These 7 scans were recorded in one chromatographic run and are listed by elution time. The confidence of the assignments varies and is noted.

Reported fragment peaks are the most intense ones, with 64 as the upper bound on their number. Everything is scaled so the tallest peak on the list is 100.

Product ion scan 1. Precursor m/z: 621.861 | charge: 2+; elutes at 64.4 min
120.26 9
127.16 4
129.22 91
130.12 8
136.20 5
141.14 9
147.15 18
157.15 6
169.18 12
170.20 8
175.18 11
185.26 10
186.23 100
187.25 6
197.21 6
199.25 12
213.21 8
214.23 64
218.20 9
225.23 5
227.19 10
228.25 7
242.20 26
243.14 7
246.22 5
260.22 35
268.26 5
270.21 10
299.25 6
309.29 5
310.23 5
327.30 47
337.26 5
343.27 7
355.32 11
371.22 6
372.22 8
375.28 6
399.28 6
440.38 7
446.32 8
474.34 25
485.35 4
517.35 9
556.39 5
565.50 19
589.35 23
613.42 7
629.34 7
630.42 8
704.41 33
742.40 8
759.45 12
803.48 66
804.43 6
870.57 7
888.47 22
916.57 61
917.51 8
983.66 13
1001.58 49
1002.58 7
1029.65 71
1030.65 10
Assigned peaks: {"y_1-H2O": 157.15, "y_1": 175.18, "a_2": 186.23, "b_2-NH3": 197.21, "b_2": 214.23, "a_3": 299.25, "b_3-H2O": 309.29, "b_3-NH3": 310.23, "b_3": 327.30, "b_4": 440.38, "y_4": 474.34, "y_5": 589.35, "y_6": 704.41, "y_7": 803.48, "y_7+i": 804.43, "y_8": 916.57, "y_8+i": 917.51, "y_9": 1029.65, "y_9+i": 1030.65}
Top hit: NVLLVDDSIVR (90%)
Chemical formula: C54H95N15O18
Monoisotopic mass: 1241.6980 Da
Share of listed intensity explained: 50%

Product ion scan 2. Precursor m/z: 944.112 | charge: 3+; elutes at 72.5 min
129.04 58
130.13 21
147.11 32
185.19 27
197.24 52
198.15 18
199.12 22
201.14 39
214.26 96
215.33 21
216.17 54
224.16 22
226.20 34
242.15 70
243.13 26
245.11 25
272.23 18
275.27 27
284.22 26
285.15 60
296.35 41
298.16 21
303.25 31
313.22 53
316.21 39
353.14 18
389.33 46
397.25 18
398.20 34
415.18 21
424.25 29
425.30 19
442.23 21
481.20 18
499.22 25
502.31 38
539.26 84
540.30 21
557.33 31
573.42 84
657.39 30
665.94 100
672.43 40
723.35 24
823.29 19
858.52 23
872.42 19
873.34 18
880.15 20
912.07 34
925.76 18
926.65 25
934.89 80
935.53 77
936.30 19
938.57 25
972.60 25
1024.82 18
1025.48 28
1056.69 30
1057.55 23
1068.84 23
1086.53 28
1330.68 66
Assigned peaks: {"y_1-H2O": 129.04, "y_1": 147.11, "b_2-NH3": 199.12, "b_2": 216.17, "a_3": 275.27, "b_3-H2O": 285.15, "b_3": 303.25, "b_4-H2O": 398.20, "b_5-H2O": 499.22, "y_5": 539.26, "y_5+i": 540.30, "y_7 or y_15^2": 872.42, "b_11": 1086.53}
Top hit: SQSITLSPQGSENSLYAGHWM(ox)FTSGK as its M+1 isotope (90%)
Chemical formula: C123H185N33O42S
Monoisotopic mass: 2828.3076 Da
Share of listed intensity explained: 22%

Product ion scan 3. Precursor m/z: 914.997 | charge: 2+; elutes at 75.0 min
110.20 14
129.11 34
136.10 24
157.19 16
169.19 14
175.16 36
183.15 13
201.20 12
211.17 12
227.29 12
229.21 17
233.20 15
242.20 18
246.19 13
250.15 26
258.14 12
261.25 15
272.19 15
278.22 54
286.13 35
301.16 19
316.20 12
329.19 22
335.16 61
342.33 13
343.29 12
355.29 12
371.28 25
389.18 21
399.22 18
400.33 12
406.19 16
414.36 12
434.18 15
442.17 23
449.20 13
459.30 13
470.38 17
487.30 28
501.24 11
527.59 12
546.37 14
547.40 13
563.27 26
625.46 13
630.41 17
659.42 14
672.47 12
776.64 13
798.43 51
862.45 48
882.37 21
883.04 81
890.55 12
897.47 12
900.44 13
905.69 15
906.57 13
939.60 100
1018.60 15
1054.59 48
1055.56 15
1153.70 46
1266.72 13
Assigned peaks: {"imm. Y": 136.10, "y_1-H2O": 157.19, "y_1": 175.16, "y_2": 246.19, "a_2": 250.15, "b_2": 278.22, "b_3": 335.16, "a_4": 406.19, "b_4": 434.18, "y_9^2 or y_5-NH3": 470.38, "y_5": 487.30, "b_5": 563.27, "b_6-NH3": 659.42, "y_6": 672.47, "y_15^2": 776.64, "b_8": 890.55, "y_9": 939.60, "y_10": 1054.59, "y_10+i": 1055.56, "y_11": 1153.70, "y_12": 1266.72}
Top hit: NYGVEIVDGPLK(cam)GLAAR (75%)

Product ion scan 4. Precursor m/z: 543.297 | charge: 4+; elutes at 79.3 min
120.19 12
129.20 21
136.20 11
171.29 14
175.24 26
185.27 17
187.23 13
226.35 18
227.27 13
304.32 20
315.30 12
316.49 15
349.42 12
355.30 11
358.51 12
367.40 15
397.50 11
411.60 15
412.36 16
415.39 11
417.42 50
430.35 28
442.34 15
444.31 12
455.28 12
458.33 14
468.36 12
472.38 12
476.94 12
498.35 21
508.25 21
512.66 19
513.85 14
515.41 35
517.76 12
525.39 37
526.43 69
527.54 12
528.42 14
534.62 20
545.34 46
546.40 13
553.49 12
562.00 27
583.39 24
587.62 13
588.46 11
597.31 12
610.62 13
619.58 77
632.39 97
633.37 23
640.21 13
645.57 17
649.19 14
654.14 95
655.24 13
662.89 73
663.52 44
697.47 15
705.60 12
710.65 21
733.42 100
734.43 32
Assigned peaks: {"y_1": 175.24, "y_2": 304.32, "b_3": 355.30, "y_3": 417.42, "b_4": 468.36, "b_8^2": 476.94, "b_9^2": 526.43, "y_4": 545.34, "y_4+i": 546.40, "b_10^2": 562.00, "b_5": 583.39, "b_11^2": 619.58, "y_5": 632.39, "y_5+i": 633.37, "b_12-H2O^2": 654.14, "b_12^2": 662.89, "y_6": 733.42, "y_6+i": 734.43}
Top hit: KPELDAK(cam)LVADSITSQLER (70%)

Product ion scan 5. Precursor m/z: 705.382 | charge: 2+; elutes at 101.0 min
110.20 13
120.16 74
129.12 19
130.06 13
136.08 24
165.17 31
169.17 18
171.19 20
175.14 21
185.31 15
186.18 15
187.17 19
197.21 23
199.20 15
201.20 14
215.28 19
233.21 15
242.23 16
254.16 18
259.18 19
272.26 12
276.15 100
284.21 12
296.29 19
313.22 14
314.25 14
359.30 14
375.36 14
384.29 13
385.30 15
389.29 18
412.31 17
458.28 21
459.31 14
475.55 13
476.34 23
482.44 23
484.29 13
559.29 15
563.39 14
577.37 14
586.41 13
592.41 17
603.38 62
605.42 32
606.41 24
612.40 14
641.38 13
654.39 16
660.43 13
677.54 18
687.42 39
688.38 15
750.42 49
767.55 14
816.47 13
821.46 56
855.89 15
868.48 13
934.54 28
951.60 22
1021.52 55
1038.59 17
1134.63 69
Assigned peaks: {"y_1": 175.14, "b_2-NH3": 259.18, "b_2": 276.15, "b_3": 389.29, "b_4-H2O": 458.28, "b_4": 476.34, "y_4": 603.38, "b_6": 660.43, "y_5": 750.42, "y_6": 821.46, "y_7": 934.54, "y_8": 1021.52, "y_9": 1134.63}
Top hit: FQLSLAFPLW(diox)R (85%)
Chemical formula: C69H100N16O16
Monoisotopic mass: 1408.7503 Da
Share of listed intensity explained: 37%

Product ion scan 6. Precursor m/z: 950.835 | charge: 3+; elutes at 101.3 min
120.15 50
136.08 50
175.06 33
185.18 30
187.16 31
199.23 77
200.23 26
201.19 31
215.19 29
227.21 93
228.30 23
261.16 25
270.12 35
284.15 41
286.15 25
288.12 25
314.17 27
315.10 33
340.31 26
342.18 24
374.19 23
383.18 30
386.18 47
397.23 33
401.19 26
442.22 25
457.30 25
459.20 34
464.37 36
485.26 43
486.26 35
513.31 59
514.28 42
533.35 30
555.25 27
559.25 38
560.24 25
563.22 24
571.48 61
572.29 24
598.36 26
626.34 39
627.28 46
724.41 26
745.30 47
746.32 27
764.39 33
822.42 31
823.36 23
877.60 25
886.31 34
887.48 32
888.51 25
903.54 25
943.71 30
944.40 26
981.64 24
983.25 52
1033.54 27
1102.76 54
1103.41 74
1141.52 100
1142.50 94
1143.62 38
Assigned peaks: {"imm. Y": 136.08, "y_1": 175.06, "b_2": 185.18, "y_2-NH3": 286.15, "y_3": 374.19, "b_5": 442.22, "b_6": 513.31, "y_6": 559.25, "y_11^2": 571.48, "a_7": 598.36, "b_7": 626.34, "y_7": 745.30, "y_7+i": 746.32, "b_9": 886.31, "precursor-H2O^3": 944.40, "y_11": 1141.52}
Top hit: IAAEGALPYPPGVLC(cam)VVPGEIWGGAAQR as its M+2 isotope (90%)
Chemical formula: C130H202N34O36S
Monoisotopic mass: 2847.4742 Da
Share of listed intensity explained: 27%

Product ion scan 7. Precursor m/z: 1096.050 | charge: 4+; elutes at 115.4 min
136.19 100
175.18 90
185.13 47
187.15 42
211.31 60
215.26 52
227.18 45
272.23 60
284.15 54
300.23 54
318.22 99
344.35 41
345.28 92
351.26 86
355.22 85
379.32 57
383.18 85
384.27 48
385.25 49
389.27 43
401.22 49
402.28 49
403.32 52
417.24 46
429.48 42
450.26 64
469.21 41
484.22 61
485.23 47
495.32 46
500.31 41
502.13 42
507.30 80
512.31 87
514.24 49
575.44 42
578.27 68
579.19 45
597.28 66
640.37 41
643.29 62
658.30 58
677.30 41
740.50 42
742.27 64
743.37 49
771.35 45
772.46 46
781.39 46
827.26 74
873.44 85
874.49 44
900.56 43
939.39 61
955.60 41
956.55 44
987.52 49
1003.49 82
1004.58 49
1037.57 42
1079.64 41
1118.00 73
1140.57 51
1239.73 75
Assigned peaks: {"y_1": 175.18, "b_3": 318.22, "y_3": 345.28, "b_4": 417.24, "y_5 or b_6": 575.44, "y_9": 1003.49, "y_9+i": 1004.58, "y_10": 1140.57, "y_22^2": 1239.73}
Top hit: TTDVTGTIELPEGVEMVMPGDNIK(cam)MVVTLIHPIAM(ox)DDGLR (30%)

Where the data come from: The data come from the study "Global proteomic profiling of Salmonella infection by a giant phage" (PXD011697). The sample was taken from Salmonella phage SPN3US. Sample details: material: cells; medium: M9CA medium with glucose. Digestion: trypsin. The peptides were measured on Orbitrap Fusion Lumos. Fragment masses are of low resolution, good to about 0.5 m/z.